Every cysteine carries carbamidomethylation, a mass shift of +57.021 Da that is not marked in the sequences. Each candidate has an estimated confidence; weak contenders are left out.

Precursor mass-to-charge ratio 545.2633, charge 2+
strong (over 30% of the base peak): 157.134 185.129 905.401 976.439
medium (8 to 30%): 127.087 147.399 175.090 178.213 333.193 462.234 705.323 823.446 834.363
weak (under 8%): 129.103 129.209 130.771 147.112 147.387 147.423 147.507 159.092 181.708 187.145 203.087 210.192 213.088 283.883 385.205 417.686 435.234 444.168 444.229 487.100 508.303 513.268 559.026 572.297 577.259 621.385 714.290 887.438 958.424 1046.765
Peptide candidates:
* IAAEQDWEK [0.98]
Molecular formula: C48H72N12O17 | Calculated mass: 1088.5138 Da | Error: -1.6 ppm | Intensity explained: 67% | Bonds covered: 7 of 8 | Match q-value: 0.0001 | Protein match: Ubiquitin carboxyl-terminal hydrolase (LOC113501671, A0A7E5WDB1) | Position in protein: 382-390
Peak identities: y1 147.112, y3 462.234, y4 577.259, y5 705.323, y6 834.363, y6^2 417.686, y7 905.401, y8 976.439, b2 185.129, b4 385.205, b5 513.268, y1-H2O 129.103, y3-H2O 444.229, y8-H2O 958.424, a2 157.134, immonium W 159.092

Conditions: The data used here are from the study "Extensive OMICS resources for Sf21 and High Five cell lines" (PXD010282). The study covers Spodoptera frugiperda and Trichoplusia ni. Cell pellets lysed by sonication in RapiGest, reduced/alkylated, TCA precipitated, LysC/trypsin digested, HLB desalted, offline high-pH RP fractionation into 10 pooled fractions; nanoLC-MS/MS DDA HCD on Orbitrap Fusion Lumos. Sample details: strain: High Five; material: cells; extract: tryptic peptides, high pH reversed-phase prefractionated; method: MaxQuant Andromeda peak list, HCD FTMS. Protein cleavage by trypsin. Multiply charged fragments may be listed at their singly charged m/z, since the data were charge-deconvoluted.